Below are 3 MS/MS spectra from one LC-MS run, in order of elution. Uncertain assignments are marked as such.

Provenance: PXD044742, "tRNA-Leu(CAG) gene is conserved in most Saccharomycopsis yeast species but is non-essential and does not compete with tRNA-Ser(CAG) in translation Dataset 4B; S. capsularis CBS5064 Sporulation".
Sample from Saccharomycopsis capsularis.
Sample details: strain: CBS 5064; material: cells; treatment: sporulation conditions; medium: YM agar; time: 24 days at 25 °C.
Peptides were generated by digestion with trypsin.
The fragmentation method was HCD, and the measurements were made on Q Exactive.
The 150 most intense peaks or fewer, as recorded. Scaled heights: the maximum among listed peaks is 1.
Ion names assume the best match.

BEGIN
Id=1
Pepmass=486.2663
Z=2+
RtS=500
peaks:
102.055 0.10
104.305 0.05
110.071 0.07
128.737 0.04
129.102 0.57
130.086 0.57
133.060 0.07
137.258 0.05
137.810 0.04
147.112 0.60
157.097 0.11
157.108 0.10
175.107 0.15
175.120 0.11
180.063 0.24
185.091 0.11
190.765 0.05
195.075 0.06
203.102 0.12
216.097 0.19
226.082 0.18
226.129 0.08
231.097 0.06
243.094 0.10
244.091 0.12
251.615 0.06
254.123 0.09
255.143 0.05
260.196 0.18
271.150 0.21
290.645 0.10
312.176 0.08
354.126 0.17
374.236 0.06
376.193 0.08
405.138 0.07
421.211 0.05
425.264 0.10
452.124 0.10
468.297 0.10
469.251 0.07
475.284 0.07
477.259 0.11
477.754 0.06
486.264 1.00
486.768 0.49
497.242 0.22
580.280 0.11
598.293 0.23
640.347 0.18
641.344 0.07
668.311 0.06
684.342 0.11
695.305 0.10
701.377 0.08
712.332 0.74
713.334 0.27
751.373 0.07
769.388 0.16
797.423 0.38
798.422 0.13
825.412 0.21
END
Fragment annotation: y1 = 147.112, y2 = 260.196, y3 = 374.236, y4 = 475.284, y6 = 701.377, b2 = 271.150, b4 = 497.242, b5 = 598.293, b6 = 712.332, b7 = 825.412, y1-H2O = 129.102, y1-NH3 = 130.086, b2-NH3 = 254.123, b5-H2O = 580.280, b5-H2O^2 = 290.645, b6-NH3 = 695.305, a4 = 469.251, a6 = 684.342, a7 = 797.423, precursor-H2O^2 = 477.259, precursor-NH3^2 = 477.754, precursor^2 = 486.264, int. ET-CO = 203.102, int. TN = 216.097, int. ET = 231.097, immonium E = 102.055, precursor^2+i = 486.768, b6+i = 713.334, a7+i = 798.422
Best match: RNPETNLK
How sure: 99%
Mods: none; Backbone bonds with an ion: 5 of 7; Precursor neutral mass: 970.518 Da

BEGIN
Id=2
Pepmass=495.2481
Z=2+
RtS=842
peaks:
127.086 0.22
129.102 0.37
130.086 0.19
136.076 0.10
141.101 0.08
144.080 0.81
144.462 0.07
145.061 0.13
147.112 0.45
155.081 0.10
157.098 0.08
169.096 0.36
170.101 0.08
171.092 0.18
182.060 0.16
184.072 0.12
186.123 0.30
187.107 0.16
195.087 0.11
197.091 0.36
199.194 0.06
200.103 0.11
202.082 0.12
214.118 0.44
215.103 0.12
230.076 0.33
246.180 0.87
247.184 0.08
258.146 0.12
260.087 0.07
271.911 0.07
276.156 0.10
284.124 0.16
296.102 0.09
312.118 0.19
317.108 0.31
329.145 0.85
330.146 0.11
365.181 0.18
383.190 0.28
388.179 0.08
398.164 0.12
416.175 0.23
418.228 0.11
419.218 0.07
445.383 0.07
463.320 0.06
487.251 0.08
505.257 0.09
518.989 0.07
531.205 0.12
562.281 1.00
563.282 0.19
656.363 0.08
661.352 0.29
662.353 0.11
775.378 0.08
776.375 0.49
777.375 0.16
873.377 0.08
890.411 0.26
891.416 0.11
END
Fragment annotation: y1 = 147.112, y2 = 246.180, y4 = 418.228, y5 = 505.257, y6 = 562.281, y7 = 661.352, y8 = 776.375, y9 = 890.411, b2 = 214.118, b3 = 329.145, y1-H2O = 129.102, y1-NH3 = 130.086, y5-H2O = 487.251, b2-NH3 = 197.091, b3-NH3 = 312.118, a2 = 186.123, int. GS = 145.061, int. VG = 157.098, int. GSG-H2O = 184.072, int. DV-CO = 187.107, int. GSG = 202.082, int. DV = 215.103, int. ND = 230.076, int. SGD = 260.087, int. GSGD = 317.108, y2+i = 247.184, b3+i = 330.146, y6+i = 563.282, y7+i = 662.353, y8+i = 777.375, y9+i = 891.416
Best match: VNDVGSGDVK
How sure: 99%
Mods: none; Backbone bonds with an ion: 8 of 9; Source protein: 2-oxoglutarate dehydrogenase, mitochondrial (DASC09_060480, A0AAV5QVJ2); Precursor neutral mass: 988.482 Da

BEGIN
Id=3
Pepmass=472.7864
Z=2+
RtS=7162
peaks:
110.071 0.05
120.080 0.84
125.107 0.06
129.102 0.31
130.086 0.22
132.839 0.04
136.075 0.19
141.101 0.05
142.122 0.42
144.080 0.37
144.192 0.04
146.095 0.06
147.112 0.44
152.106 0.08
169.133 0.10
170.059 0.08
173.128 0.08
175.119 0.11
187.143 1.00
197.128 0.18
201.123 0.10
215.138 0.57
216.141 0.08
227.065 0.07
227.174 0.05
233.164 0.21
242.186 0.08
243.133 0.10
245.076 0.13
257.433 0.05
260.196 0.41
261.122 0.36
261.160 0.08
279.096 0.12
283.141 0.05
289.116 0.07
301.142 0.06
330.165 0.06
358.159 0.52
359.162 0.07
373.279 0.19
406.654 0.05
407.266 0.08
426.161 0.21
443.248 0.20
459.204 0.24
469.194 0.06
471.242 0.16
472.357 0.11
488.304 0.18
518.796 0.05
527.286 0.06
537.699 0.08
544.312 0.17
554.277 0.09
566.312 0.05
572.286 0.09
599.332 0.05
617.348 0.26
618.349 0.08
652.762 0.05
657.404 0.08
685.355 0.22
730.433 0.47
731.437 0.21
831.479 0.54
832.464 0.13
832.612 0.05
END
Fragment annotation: y1 = 147.112, y2 = 260.196, y3 = 373.279, y4 = 488.304, y5 = 617.348, y6 = 730.433, y7 = 831.479, b2 = 215.138, b5 = 572.286, y1-H2O = 129.102, y1-NH3 = 130.086, y2-H2O = 242.186, y5-H2O = 599.332, b2-H2O = 197.128, b5-H2O = 554.277, a2 = 187.143, int. ED-H2O = 227.065, int. IL = 227.174, int. IE = 243.133, int. ED = 245.076, int. IED = 358.159, int. TIED = 459.204, int. IEDI = 471.242, b2+i = 216.141, int. IED+i = 359.162, y5+i = 618.349, y6+i = 731.437
Best match: ITIEDILK
How sure: 50%
Other possibilities: LTLEDILK 50%
Precursor neutral mass: 943.558 Da